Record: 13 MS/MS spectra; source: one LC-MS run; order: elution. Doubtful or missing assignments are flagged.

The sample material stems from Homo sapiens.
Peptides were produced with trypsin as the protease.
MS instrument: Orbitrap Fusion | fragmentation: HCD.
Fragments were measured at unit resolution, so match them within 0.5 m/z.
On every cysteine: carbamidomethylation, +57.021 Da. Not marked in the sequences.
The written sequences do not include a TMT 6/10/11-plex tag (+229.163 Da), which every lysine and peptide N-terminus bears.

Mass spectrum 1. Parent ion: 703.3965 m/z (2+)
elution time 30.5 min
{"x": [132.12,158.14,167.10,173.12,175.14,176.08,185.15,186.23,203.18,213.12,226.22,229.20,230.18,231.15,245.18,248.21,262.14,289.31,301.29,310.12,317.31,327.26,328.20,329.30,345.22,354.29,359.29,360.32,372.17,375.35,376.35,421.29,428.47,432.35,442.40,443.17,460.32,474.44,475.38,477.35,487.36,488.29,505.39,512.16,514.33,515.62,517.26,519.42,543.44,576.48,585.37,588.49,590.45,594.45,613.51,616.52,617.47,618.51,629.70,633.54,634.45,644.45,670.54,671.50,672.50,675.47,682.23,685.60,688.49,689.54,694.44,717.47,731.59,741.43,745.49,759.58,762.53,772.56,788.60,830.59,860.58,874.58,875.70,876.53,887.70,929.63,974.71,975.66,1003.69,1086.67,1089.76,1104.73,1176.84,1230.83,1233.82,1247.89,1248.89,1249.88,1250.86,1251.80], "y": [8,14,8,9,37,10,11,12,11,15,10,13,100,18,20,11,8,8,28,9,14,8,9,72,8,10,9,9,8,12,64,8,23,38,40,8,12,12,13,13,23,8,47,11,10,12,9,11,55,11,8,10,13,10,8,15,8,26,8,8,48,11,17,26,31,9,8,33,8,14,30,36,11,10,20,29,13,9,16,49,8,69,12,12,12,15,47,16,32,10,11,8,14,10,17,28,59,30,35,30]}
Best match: SDSVVLVSQSR - 0.99
Theoretical neutral mass: 1404.7775 Da
Precursor mass error: +0.6 ppm
Intensity explained: 26%
Protein match: Bromodomain and WD repeat-containing protein 1 (BRWD1, Q9NSI6)
Fragment ions:
830.59	b6
974.71	y9
432.35	b2
175.14	y1
717.47	b5
672.50	y6-NH3
694.44	p-H2O 2+
618.51	b4
671.50	y6-H2O
245.18	y2-NH3
788.60	y7
975.66	y9 isotope
929.63	b7
689.54	y6
317.31	b1
477.35	y4
590.45	a4
460.32	y4-NH3
887.70	y8
576.48	y5
519.42	b3
1089.76	y10
289.31	a1
262.14	y2
372.17	y3-H2O

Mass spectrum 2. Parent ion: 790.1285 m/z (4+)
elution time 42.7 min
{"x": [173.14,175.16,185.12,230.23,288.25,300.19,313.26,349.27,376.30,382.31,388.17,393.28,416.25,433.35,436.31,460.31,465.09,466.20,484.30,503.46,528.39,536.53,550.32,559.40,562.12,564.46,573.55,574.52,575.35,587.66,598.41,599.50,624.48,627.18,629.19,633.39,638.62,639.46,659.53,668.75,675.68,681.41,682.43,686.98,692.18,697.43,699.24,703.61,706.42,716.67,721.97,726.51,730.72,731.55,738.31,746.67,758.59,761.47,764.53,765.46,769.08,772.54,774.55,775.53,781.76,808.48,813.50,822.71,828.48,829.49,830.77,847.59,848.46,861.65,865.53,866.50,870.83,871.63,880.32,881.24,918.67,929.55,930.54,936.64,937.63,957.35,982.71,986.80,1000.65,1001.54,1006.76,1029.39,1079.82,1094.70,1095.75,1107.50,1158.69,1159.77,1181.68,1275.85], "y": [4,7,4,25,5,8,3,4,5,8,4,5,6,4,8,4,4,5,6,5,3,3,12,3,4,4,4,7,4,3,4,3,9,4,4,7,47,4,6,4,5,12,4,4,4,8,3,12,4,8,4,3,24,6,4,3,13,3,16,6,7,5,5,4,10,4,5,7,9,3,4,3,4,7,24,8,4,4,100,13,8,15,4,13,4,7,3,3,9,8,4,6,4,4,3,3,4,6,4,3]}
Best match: WSAEASGKPSPSDPGSGTATM(ox)MNSSSR - 0.60 / WSAEASGKPSPSDPGSGTATMM(ox)NSSSR - 0.40
The doubt is over which residue is modified.
Protein match: Transport and Golgi organization protein 1 homolog (MIA3, Q5JRA6)
Fragment ions (best match):
880.32	b13 2+
638.62	b8 2+
730.72	b10 2+
929.55	y8
703.61	b4
550.32	y5
681.41	y6
1000.65	y9 or b16 2+
828.48	y7
918.67	b7
436.31	y4
574.52	b3
861.65	b6
416.25	b1
503.46	b2
774.55	b5
930.54	y8 isotope
682.43	y6 isotope
349.27	y3
1158.69	y11
829.49	y7 isotope
1275.85	b8

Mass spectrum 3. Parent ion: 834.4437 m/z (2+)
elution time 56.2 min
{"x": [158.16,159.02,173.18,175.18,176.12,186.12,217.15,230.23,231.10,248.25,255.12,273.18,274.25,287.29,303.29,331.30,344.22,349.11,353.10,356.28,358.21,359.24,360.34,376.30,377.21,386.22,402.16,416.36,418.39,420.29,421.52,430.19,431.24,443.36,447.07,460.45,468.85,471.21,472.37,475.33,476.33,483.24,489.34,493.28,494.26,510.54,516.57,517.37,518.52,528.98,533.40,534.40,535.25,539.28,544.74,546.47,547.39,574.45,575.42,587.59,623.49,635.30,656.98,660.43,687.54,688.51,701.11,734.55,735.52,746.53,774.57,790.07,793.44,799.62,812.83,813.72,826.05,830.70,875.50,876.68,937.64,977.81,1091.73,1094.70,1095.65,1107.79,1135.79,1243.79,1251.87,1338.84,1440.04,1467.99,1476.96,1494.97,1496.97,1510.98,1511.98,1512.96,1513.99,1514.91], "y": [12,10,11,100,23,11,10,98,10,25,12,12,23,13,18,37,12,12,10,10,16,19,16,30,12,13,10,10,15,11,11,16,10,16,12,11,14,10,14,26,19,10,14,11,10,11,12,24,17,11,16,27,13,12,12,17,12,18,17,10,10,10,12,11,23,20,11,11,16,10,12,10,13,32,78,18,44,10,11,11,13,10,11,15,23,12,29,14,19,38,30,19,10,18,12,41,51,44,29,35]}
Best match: TSGVLSTTGTPFDR - 0.99
Theoretical neutral mass: 1666.8729 Da
Precursor mass error: -0.0 ppm
Intensity explained: 20%
Protein match: Protocadherin Fat 1 (FAT1, Q14517)
Fragment ions:
175.18	y1
331.30	b1
534.40	y4
475.33	b3
687.54	b5
303.29	a1
574.45	b4
546.47	a4
418.39	b2
1094.70	y10
793.44	y7
774.57	b6
158.16	y1-NH3
273.18	y2-NH3
875.50	b7
420.29	y3-NH3
635.30	y5
746.53	a6

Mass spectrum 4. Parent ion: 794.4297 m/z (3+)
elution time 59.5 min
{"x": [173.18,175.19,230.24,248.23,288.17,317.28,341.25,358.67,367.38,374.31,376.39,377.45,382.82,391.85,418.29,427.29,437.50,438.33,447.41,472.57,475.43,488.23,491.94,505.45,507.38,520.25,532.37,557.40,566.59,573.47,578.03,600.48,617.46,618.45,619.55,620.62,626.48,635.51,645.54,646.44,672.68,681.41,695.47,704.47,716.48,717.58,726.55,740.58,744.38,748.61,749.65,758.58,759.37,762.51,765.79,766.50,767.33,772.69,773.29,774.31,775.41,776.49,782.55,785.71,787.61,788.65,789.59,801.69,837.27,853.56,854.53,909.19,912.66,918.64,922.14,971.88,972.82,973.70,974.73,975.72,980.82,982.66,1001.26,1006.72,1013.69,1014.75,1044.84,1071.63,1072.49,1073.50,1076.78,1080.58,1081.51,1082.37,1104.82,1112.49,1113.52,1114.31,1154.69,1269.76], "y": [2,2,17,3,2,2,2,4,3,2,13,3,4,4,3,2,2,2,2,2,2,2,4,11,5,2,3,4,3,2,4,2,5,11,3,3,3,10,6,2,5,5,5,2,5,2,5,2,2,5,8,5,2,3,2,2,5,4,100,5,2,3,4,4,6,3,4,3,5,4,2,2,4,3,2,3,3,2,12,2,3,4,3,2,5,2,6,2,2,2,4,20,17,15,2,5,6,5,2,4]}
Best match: SGTGIAAMSVM(ox)RPEQIMK - 0.75 / SGTGIAAM(ox)SVMRPEQIMK - 0.15
The doubt is over which residue is modified.
Protein match: V-type proton ATPase 16 kDa proteolipid subunit c (ATP6V0C, P27449)
Fragment ions (best match):
376.39	y1
974.73	y6
787.61	b7
645.54	b5
748.61	y4
716.48	b6
507.38	y2
377.45	y1 isotope
626.48	b11 2+
788.65	b7 isotope
918.64	b8
317.28	b1
475.43	b3
975.72	y6 isotope
717.58	b6 isotope
447.41	a3
1104.82	b10
646.44	b5 isotope

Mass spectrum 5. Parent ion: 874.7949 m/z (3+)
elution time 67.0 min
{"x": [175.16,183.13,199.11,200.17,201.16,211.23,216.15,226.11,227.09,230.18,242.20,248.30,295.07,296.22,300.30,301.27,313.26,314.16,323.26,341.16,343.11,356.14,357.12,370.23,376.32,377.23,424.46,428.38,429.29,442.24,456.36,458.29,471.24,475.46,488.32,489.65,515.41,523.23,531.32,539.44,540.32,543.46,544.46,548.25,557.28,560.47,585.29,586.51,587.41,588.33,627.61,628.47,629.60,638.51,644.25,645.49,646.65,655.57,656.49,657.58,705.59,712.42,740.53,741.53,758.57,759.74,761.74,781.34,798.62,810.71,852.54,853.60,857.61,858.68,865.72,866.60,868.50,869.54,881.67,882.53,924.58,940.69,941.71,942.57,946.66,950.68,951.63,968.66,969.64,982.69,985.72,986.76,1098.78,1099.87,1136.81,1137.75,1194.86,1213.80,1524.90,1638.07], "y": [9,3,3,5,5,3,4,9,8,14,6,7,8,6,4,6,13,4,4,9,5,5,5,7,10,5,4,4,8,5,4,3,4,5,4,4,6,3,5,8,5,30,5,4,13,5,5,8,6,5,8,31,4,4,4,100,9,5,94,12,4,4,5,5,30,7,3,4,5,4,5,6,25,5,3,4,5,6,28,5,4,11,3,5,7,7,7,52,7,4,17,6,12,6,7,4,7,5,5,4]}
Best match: AQNLPQSPENTDLQVIPGSQTR - 0.99
Theoretical neutral mass: 2621.3612 Da
Precursor mass error: +0.6 ppm
Intensity explained: 60%
Protein match: Metal transporter CNNM3 (CNNM3, Q8NE01)
Fragment ions:
645.49	y6
656.49	b4
968.66	b7
628.47	y6-NH3
758.57	y7
543.46	b3
881.67	b6
857.61	y8
985.72	y9
1098.78	y10
657.58	b4 isotope
940.69	a7
646.65	y6 isotope
175.16	y1
759.74	y7 isotope
950.68	b7-H2O
1194.86	b9
969.64	b7 isotope
515.41	a3
986.76	y9 isotope
301.27	b1
1099.87	y10 isotope
858.68	y8 isotope
741.53	y7-NH3
740.53	y7-H2O
544.46	b3 isotope
1524.90	b12
1213.80	y11
882.53	b6 isotope
638.51	b4-H2O
705.59	b11 2+
629.60	y6-NH3 isotope
323.26	y6 2+

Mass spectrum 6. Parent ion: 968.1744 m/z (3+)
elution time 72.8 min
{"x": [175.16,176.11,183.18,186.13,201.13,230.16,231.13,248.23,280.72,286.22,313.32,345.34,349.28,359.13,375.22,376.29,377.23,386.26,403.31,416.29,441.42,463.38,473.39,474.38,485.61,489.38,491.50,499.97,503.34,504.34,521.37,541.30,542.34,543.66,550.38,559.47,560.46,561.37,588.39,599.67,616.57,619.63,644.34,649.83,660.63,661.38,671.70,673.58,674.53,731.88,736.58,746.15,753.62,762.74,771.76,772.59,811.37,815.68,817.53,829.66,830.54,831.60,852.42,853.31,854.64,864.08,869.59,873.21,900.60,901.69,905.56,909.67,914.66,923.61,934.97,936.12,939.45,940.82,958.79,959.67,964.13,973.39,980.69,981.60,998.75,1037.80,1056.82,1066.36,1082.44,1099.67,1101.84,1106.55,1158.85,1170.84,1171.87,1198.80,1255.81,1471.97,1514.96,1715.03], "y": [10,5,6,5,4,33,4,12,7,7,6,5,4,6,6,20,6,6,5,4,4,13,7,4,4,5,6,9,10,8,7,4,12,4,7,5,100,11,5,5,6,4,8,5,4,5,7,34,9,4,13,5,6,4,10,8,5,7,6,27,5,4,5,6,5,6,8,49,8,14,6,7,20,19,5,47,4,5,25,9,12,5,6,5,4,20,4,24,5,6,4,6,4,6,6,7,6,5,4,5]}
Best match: REEGPAETVGSEASDTVEGVLPSK - 0.99
Theoretical neutral mass: 2901.4973 Da
Precursor mass error: +1.4 ppm
Intensity explained: 49%
Protein match: Death-inducer obliterator 1 (DIDO1, Q9BTC0)
Fragment ions:
560.46	y3
873.21	b15 2+
673.58	y4
829.66	y6
958.79	y7
1066.36	b19 2+
376.29	y1
1037.80	b18 2+
914.66	b16-H2O 2+
923.61	b16 2+
736.58	b12 2+
463.38	y2
964.13	b17-H2O 2+
561.37	y3 isotope
674.53	y4 isotope
499.97	b7 2+
959.67	y7 isotope
644.34	b3
869.59	b6
1198.80	b9
550.38	b8 2+
377.23	y1 isotope
980.69	b7-H2O
1099.67	b8
830.54	y6 isotope
1101.84	y20 2+
998.75	b7
1158.85	y9

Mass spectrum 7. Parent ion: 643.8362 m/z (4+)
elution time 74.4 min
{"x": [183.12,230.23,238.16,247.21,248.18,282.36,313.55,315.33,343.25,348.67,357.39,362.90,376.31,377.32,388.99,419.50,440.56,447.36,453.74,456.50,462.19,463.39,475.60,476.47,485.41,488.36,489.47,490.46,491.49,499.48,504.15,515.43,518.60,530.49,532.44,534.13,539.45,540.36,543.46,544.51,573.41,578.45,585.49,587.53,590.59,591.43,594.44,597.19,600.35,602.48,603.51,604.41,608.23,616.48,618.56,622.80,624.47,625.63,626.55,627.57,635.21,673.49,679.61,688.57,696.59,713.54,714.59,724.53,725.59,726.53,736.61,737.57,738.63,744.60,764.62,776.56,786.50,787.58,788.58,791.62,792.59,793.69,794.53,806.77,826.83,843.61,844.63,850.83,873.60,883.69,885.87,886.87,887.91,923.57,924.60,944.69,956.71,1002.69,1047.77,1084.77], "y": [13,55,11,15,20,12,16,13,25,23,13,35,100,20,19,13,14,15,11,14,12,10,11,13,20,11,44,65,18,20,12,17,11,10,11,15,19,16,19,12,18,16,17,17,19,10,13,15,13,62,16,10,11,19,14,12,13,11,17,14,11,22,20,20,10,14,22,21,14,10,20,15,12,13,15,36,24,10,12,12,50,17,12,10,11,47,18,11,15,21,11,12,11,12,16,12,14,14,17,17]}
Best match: IFPHLCSLCNVECSHLK - 0.99
Theoretical neutral mass: 2571.3166 Da
Precursor mass error: -0.3 ppm
Intensity explained: 27%
Protein match: Zinc finger protein 638 (ZNF638, Q14966)
Fragment ions:
376.31	y1
490.46	b2
489.47	y2
362.90	b4 2+
343.25	b1
724.53	b4
377.32	y1 isotope
499.48	b6 2+
679.61	b9 2+ or y9-H2O 2+
688.57	y9 2+
491.49	b2 isotope
587.53	b3
626.55	y3
873.60	y5
713.54	y4
1002.69	y6
419.50	b5 2+
315.33	a1
788.58	y11 2+

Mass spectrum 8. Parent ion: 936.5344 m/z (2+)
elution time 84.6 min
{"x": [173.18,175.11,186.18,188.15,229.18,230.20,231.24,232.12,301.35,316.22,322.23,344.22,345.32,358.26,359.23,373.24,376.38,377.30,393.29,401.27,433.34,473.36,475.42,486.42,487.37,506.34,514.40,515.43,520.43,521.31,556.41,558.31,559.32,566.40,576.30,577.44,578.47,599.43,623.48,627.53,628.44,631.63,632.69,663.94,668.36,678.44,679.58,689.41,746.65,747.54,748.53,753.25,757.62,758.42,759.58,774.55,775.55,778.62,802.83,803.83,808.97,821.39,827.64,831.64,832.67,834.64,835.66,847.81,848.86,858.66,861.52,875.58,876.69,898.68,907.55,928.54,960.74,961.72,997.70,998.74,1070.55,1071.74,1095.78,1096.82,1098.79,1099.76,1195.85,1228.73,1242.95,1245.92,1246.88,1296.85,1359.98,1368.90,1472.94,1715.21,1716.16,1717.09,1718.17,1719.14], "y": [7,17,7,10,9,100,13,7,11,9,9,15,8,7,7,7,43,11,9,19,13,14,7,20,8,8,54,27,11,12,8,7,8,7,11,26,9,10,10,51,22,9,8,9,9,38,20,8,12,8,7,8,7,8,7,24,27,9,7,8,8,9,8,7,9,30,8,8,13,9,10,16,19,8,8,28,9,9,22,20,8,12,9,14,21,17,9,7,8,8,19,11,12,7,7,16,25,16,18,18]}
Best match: NGLLFTYGVTGSGK - 0.99
Theoretical neutral mass: 1871.0558 Da
Precursor mass error: -0.9 ppm
Intensity explained: 41%
Protein match: Kinesin-like protein KIF23 (KIF23, Q02241)
Fragment ions:
514.40	b3
627.53	b4
376.38	y1
678.44	y5
834.64	y7
577.44	y4
774.55	b5
997.70	y8
628.44	b4 isotope
1098.79	y9
486.42	a3
679.58	y5 isotope
401.27	b2
1099.76	y9 isotope
875.58	b6
344.22	b1
433.34	y2
746.65	a5
377.30	y1 isotope
520.43	y3
623.48	y10 2+
599.43	a4
578.47	y4 isotope
1095.78	b8
316.22	a1
858.66	b6-NH3
835.66	y7 isotope
1228.73	y10-NH3
757.62	b5-NH3
373.24	a2
358.26	y1-H2O

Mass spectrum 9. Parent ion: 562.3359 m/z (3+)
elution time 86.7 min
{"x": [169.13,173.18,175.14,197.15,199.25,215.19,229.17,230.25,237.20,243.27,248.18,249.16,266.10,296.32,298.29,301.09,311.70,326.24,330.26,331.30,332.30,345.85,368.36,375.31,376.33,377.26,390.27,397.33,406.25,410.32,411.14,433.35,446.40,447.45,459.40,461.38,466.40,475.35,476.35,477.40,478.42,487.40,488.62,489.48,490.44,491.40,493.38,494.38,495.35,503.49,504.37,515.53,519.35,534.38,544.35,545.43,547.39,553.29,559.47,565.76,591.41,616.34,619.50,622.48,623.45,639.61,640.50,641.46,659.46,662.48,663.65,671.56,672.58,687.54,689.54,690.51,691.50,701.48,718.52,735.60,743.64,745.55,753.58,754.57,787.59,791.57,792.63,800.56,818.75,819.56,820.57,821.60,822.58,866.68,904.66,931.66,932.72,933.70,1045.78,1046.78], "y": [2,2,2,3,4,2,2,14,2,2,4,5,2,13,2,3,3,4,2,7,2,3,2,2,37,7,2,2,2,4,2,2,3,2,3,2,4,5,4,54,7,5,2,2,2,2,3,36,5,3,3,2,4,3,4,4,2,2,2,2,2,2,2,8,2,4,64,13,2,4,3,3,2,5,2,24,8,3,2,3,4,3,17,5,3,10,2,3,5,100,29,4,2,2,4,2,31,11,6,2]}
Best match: TYPVEILYTK - 0.99
Theoretical neutral mass: 1683.9853 Da
Precursor mass error: +0.3 ppm
Intensity explained: 71%
Protein match: ATP-dependent RNA helicase DHX8 (DHX8, Q14562)
Fragment ions:
819.56	b5
640.50	y3
477.40	y2
376.33	y1
494.38	b2
932.72	b6
820.57	b5 isotope
690.51	b4
753.58	y4
296.32	b3 2+
641.46	y3 isotope
933.70	b6 isotope
791.57	a5
622.48	y3-H2O
691.50	b4 isotope
478.42	y2 isotope
377.26	y1 isotope
331.30	b1
1045.78	b7
495.35	b2 isotope
754.57	y4 isotope
466.40	a2
735.60	y4-H2O
459.40	y2-H2O
591.41	b3
866.68	y5
1046.78	b7 isotope
623.45	y3-H2O isotope

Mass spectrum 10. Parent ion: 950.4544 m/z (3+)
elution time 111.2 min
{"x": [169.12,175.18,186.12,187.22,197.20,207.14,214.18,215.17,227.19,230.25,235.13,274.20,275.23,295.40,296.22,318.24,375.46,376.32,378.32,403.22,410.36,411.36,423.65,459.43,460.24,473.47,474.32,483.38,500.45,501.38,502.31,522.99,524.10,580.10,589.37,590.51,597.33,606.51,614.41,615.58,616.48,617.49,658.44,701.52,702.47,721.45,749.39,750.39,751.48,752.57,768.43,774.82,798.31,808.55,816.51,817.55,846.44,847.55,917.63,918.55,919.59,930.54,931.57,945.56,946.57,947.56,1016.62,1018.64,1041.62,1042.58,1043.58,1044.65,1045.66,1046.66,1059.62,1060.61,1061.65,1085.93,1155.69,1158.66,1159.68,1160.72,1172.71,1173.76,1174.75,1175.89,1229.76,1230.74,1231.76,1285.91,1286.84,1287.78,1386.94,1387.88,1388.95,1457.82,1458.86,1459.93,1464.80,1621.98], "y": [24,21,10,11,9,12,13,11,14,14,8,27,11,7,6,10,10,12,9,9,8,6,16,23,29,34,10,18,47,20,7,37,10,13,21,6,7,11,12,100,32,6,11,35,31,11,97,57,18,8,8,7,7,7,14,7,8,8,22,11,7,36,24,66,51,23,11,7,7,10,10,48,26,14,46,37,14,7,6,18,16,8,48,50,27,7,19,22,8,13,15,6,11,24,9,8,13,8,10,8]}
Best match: DDECPVVNAYATLIENDSNPEVR - 0.99
Theoretical neutral mass: 2848.3388 Da
Precursor mass error: +0.9 ppm
Intensity explained: 59%
Protein match: Condensin complex subunit 3 (NCAPG, Q9BPX3)
Fragment ions:
615.58	b9 2+
749.39	b4
945.56	b6
750.39	b4 isotope
946.57	b6 isotope
1044.65	b7
1172.71	y10
500.45	y4
1059.62	y9
1060.61	y9 isotope
522.99	b7 2+
930.54	y8
701.52	y6
473.47	b6 2+
460.24	b2
274.20	y2
1045.66	b7 isotope
931.57	y8 isotope
175.18	y1
589.37	b3
501.38	y4 isotope
1229.76	b9
1158.66	b8
483.38	y4-NH3
816.51	y7
580.10	b8 2+
1285.91	y11
614.41	y5
721.45	a4
1016.62	a7
1386.94	y12
375.46	b4 2+
403.22	y3
846.44	b5
1457.82	y13
295.40	b3 2+
817.55	y7 isotope
1041.62	y9-H2O
590.51	b3 isotope
1155.69	y10-NH3

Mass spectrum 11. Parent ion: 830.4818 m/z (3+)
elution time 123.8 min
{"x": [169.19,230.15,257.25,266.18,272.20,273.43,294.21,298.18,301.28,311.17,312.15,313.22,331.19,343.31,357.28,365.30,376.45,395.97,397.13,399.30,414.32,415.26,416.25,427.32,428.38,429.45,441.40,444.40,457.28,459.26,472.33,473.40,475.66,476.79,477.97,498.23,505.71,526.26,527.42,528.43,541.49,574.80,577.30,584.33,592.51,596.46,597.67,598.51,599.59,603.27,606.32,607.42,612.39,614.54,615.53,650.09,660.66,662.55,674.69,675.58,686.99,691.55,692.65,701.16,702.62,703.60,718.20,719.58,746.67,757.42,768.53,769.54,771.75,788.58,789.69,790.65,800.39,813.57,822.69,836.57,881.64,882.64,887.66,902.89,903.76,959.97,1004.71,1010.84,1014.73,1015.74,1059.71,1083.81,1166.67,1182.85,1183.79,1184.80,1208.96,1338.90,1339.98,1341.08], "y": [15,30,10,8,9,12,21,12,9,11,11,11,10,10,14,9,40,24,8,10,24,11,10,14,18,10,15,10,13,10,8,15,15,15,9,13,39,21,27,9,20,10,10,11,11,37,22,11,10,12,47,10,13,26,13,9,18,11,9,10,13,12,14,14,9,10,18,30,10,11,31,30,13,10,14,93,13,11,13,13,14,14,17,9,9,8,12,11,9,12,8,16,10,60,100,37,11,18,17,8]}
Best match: ALLSPGLAGAAGVPAEEAIVLANR - 0.99
Theoretical neutral mass: 2488.4216 Da
Precursor mass error: +0.8 ppm
Intensity explained: 18%
Protein match: FRAS1-related extracellular matrix protein 2 (FREM2, Q5SZK8)
Fragment ions:
1182.85	y11
768.53	b6
527.42	b3
614.54	b4
414.32	b2
1338.90	y13
1339.98	y13 isotope
473.40	y4
881.64	b7
615.53	b4 isotope
343.31	y6 2+ or y3-NH3
272.20	y2-NH3
528.43	b3 isotope
301.28	b1
1014.73	y9
959.97	b19 2+

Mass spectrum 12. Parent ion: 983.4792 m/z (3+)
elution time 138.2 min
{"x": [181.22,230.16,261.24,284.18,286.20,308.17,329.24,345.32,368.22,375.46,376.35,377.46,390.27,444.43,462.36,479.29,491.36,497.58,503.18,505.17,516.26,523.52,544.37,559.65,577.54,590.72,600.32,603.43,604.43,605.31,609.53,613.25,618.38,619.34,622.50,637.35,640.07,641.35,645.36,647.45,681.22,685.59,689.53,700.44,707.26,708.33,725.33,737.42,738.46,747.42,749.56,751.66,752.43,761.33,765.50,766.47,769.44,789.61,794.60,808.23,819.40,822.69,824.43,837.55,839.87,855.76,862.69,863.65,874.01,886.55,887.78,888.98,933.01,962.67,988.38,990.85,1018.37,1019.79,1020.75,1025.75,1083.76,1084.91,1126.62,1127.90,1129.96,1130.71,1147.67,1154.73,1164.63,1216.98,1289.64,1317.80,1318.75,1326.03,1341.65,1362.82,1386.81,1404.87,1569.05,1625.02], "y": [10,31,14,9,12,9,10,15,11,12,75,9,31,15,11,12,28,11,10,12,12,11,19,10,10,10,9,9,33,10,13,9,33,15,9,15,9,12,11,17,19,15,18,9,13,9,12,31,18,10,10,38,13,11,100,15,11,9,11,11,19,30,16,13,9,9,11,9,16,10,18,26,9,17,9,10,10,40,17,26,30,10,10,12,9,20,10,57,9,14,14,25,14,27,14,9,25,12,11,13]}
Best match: DWSFPYEYSYGLQGGM(ox)AFLDK - 0.99
Theoretical neutral mass: 2947.4144 Da
Precursor mass error: +0.5 ppm
Intensity explained: 38%
Protein match: Atlastin-3 (ATL3, Q6DD88)
Fragment ions:
765.50	b4
376.35	y1
1154.73	b7
751.66	y4
604.43	y3
618.38	b3
822.69	y5
1083.76	y8
491.36	y2
1025.75	b6
1386.81	b9-H2O
1317.80	b8
345.32	b1
766.47	b4 isotope
619.34	b3 isotope
1318.75	b8 isotope
1625.02	b11
1404.87	b9
862.69	b5
605.31	y3 isotope
990.85	b15 2+
1084.91	y8 isotope
377.46	y1 isotope

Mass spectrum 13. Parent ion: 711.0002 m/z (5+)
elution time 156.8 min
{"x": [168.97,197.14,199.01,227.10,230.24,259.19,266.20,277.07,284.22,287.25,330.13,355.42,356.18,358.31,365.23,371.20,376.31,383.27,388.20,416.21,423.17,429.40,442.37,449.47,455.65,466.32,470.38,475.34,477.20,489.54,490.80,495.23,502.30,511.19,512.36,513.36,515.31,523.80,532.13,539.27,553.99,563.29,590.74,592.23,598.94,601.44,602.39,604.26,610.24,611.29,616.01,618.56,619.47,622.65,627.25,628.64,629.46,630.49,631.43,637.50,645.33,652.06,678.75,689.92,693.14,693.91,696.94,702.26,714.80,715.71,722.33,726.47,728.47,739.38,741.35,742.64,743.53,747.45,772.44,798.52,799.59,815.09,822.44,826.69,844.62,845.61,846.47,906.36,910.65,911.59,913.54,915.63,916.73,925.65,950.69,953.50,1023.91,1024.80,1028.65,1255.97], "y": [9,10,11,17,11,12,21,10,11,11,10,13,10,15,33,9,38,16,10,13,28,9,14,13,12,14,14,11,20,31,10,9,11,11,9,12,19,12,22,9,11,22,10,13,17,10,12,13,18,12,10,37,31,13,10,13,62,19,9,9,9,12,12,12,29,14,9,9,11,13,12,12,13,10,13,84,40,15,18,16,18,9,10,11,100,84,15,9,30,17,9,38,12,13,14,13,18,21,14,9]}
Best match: VVSNLPAITMEEVAPVSVSDAALLAPEEIK - 0.90
Theoretical neutral mass: 3549.9621 Da
Precursor mass error: +0.7 ppm
Intensity explained: 32%
Protein match: U3 small nucleolar ribonucleoprotein protein MPP10 (MPHOSPH10, O00566)
Fragment ions:
844.62	y5
742.64	b5
629.46	b4
743.53	b5 isotope
915.63	y6
376.31	y1
618.56	y3
489.54	y2
910.65	b7
630.49	b4 isotope
911.59	b7 isotope
747.45	y4
1028.65	y7
916.73	y6 isotope
601.44	y3-NH3 or a4
1255.97	b10 or y22-H2O 2+